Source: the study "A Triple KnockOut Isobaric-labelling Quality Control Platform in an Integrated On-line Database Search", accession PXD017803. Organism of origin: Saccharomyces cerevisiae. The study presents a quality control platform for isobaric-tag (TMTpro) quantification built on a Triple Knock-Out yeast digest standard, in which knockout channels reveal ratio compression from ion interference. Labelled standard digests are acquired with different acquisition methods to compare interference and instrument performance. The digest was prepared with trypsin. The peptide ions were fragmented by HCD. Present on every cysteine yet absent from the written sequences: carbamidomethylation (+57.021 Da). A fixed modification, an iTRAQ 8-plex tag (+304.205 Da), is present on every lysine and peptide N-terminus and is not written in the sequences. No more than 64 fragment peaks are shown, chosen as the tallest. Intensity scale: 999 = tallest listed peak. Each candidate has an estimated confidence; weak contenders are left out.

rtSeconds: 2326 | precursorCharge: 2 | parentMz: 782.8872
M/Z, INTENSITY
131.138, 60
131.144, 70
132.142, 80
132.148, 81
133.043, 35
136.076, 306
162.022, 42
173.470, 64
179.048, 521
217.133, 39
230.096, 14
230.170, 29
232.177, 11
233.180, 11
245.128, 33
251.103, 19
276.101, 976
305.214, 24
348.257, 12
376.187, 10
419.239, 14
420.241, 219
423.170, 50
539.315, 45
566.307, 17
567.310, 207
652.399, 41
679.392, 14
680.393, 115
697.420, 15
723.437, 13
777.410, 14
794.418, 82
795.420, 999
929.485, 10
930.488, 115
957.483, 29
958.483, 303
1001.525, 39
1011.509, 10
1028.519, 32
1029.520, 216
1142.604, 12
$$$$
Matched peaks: 133.04 is imm C(cam); 136.08 is imm Y; 179.05 is y1+; 217.13 is internal FP-CO; 245.13 is internal FP; 276.10 is y2+; 305.21 is cleaved tag; 376.19 is internal FLD; 420.24 is b1+; 423.17 is y3+; 539.32 is a2+; 567.31 is b2+; 652.40 is a3+; 680.39 is b3+; 777.41 is b4-H2O+; 795.42 is b4+; 930.49 is a5+; 958.48 is b5+; 1001.53 is a6+; 1011.51 is b6-H2O+; 1029.52 is b6+; 1142.60 is b7+
Candidate: DFLDYAIFPC
Reliability: 0.99
Chemical formula: C67[13C]7H105N14[15N]O20S
Calculated monoisotopic mass: 1563.7586 Da
Share of listed intensity explained: 86%
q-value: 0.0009
Protein: Eukaryotic translation initiation factor 5B (FUN12, P39730)
Residues: 857-866
Precursor neutral mass: 1563.760 Da
Cleavage: one end was not made by the enzyme